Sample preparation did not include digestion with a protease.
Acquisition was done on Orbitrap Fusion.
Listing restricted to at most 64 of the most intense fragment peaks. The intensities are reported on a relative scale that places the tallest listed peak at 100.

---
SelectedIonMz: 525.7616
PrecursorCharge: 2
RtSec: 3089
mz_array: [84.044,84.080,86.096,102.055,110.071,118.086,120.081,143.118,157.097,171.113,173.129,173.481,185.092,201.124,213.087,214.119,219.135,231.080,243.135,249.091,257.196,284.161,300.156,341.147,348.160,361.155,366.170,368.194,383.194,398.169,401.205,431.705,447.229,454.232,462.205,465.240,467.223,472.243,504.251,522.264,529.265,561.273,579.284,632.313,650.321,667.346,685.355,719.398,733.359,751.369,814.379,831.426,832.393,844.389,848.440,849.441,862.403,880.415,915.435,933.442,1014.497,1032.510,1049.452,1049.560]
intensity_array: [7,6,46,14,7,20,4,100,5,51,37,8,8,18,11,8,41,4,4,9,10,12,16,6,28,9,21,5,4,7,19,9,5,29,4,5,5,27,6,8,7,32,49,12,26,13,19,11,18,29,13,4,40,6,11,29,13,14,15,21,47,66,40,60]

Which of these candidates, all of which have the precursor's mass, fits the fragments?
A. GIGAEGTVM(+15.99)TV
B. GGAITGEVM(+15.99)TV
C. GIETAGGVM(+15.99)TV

C = GIETAGGVM(+15.99)TV. The b and y ion matches total 9 for A, 7 for B and 17 for C.

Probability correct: 0.99
Annotation: immonium E-H2O = 84.044, immonium L/I = 86.096, immonium E = 102.055, y1 = 118.086, a2 = 143.118, internal GV = 157.097, b2 = 171.113, y2-H2O = 201.124, internal GGV = 214.119, y2 = 219.135, internal M(+15.99)T-H2O = 231.080, internal IE = 243.135, internal M(+15.99)T = 249.091, b3 = 300.156, y3-H2O = 348.160, internal GGVM(+15.99) = 361.155, y3 = 366.170, b4-H2O = 383.194, b4 = 401.205, y4-H2O = 447.229, b5-H2O = 454.232, y4 = 465.240, b5 = 472.243, y5-H2O = 504.251, y5 = 522.264, b6 = 529.265, y6-H2O = 561.273, y6 = 579.284, y7-H2O = 632.313, y7 = 650.321, b8-H2O = 667.346, b8 = 685.355, y8-H2O = 733.359, y8 = 751.369, b9-H2O = 814.379, b9 = 832.393, y9-H2O = 862.403, y9 = 880.415, b10-H2O = 915.435, b10 = 933.442